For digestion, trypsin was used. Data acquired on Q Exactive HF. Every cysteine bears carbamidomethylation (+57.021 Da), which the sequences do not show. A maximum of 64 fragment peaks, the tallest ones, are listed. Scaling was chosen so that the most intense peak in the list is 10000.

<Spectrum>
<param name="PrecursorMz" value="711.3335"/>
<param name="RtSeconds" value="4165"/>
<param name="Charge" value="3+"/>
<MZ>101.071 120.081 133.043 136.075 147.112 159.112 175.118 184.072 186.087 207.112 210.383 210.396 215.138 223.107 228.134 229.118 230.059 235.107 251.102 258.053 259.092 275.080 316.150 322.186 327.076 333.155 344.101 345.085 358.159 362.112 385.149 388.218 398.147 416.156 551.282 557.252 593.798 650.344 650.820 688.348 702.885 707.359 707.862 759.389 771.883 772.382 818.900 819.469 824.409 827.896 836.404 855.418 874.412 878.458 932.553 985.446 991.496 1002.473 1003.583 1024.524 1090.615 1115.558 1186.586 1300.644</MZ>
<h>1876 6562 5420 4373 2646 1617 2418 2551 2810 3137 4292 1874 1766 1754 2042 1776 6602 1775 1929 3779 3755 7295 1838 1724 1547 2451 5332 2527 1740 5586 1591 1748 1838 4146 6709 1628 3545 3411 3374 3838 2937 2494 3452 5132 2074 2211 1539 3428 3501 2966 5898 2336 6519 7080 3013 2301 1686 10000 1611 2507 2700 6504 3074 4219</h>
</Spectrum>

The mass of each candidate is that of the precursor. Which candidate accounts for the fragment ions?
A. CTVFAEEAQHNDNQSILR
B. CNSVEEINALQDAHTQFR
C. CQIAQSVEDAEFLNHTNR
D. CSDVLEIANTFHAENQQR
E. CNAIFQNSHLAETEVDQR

Answer: B
Totals of matched b and y ions: 1 for A, 16 for B, 2 for C, 2 for D and 2 for E.

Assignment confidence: confident, 99%
Marked peaks: 101.071 = imm. Q, 120.081 = imm. F, 133.043 = a1, 175.118 = y1, 186.087 = NA internal, 228.134 = IN internal, 229.118 = VE internal, 258.053 = b2-NH3, 259.092 = EE internal, 275.080 = b2, 316.150 = SVE internal, 322.186 = y2, 344.101 = b3-H2O, 345.085 = b3-NH3, 358.159 = VEE internal, 362.112 = b3, 593.798 = y10 2+, 650.820 = y11 2+, 688.348 = y5, 707.359 = y12 2+, 707.862 = y12 2+ iso1, 759.389 = y6, 771.883 = y13 2+, 772.382 = y13 2+ iso1, 827.896 = y14-NH3 2+, 836.404 = y14 2+, 874.412 = y7, 985.446 = y8-NH3, 1002.473 = y8, 1115.558 = y9, 1186.586 = y10, 1300.644 = y11